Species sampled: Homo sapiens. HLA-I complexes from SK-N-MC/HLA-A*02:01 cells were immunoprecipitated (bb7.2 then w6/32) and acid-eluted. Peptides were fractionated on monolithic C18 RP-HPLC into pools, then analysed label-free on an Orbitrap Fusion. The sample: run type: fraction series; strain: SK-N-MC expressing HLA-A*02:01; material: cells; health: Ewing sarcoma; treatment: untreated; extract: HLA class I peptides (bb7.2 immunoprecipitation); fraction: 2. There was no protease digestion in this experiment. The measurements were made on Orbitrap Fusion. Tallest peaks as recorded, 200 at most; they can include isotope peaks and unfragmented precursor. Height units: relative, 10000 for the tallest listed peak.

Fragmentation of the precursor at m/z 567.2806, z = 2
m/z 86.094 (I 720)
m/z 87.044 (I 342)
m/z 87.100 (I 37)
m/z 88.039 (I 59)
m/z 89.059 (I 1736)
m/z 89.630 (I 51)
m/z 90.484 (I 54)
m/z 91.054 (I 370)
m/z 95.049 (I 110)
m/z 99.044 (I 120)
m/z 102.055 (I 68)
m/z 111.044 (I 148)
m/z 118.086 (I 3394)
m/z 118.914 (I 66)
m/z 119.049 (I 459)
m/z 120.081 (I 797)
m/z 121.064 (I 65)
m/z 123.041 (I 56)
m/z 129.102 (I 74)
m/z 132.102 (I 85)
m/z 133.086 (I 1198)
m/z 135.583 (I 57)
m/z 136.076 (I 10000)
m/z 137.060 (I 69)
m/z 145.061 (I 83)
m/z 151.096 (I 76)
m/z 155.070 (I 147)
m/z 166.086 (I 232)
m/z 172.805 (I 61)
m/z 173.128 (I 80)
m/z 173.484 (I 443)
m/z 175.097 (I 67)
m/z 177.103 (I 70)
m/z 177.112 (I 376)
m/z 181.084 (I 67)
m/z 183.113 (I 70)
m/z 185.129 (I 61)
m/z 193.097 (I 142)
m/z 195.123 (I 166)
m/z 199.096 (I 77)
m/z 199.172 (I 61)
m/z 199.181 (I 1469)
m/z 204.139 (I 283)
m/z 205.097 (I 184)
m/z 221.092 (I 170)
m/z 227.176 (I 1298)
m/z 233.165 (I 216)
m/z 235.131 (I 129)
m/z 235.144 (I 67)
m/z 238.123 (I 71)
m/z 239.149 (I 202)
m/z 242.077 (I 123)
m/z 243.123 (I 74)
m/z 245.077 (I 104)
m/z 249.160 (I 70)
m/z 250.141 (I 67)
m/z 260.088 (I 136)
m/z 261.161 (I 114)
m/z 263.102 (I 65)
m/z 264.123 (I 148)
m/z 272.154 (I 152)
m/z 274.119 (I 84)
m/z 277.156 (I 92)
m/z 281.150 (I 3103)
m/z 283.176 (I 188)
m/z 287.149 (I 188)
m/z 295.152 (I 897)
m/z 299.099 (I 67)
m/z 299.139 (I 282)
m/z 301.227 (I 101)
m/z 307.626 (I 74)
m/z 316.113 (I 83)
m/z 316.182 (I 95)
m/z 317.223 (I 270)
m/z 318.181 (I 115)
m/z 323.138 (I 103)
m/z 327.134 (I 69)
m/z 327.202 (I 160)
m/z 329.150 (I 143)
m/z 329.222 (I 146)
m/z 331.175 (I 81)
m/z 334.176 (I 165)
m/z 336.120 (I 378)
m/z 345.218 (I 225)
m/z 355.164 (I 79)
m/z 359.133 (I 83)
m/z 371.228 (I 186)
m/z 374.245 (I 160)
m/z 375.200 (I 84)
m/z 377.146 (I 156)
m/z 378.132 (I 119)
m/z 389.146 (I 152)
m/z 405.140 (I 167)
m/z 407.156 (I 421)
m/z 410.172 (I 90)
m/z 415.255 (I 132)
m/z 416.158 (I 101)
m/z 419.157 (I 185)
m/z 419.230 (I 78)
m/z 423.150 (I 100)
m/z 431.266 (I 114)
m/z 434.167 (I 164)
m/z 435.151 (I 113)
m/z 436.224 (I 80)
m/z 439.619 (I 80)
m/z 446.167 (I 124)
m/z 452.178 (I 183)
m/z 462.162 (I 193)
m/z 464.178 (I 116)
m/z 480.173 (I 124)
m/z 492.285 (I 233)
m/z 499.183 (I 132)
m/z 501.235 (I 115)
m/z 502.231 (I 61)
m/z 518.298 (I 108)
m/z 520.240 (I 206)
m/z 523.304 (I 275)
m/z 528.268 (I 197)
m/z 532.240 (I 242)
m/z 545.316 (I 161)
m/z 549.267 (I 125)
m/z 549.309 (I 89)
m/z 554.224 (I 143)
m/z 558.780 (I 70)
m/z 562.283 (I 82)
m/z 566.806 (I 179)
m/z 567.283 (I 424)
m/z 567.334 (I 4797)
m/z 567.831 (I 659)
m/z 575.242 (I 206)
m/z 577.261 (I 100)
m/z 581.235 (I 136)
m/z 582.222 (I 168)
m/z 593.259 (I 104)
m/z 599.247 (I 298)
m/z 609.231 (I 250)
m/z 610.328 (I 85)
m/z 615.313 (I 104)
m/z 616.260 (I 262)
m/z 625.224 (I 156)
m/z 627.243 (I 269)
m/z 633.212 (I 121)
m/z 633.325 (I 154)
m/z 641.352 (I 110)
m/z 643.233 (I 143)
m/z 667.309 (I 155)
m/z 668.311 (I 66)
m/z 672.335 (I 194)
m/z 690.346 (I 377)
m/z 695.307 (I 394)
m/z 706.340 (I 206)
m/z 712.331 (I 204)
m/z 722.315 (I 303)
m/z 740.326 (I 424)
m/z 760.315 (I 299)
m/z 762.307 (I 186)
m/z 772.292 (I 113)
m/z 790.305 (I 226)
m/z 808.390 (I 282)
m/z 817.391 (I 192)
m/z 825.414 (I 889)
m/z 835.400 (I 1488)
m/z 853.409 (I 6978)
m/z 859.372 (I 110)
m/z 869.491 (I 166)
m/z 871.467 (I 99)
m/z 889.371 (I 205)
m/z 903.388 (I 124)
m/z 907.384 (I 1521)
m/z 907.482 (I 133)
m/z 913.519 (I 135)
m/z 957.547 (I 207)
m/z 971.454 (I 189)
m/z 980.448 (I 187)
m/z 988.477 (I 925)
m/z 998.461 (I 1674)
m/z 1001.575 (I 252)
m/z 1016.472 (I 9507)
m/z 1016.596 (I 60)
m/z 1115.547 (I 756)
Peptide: LLFGSDGYYV 0.99
Elemental formula: C55H76N10O16
Error: +2.3 ppm
Backbone bonds with an ion: 8 of 9
Residues the ladder does not order: none
Labelled peaks:
ion	m/z
imm. L/I	86.094
imm. D	88.039
y1	118.086
imm. F	120.081
imm. Y	136.076
int GS	145.061
int FG-CO	177.103
int GY-CO	193.097
a2	199.181
int FG	205.097
int GY	221.092
b2	227.176
int LF-CO	233.165
int GSD-H2O	242.077
int GSD	260.088
int LF	261.161
y2	281.150
int YY-CO	299.139
int LFG	318.181
int YY	327.134
int DGY	336.120
b3	374.245
int FGSD	407.156
int SDGY	423.150
b4	431.266
int DGYY	499.183
y4	501.235
b5	518.298
prec++	567.283
b6-H2O	615.313
y5	616.260
b6	633.325
b7-H2O	672.335
b7	690.346
y7	760.315
a8	825.414
b8-H2O	835.400
b8	853.409
y8-H2O	889.371
y8	907.384
a9	988.477
b9-H2O	998.461
b9	1016.472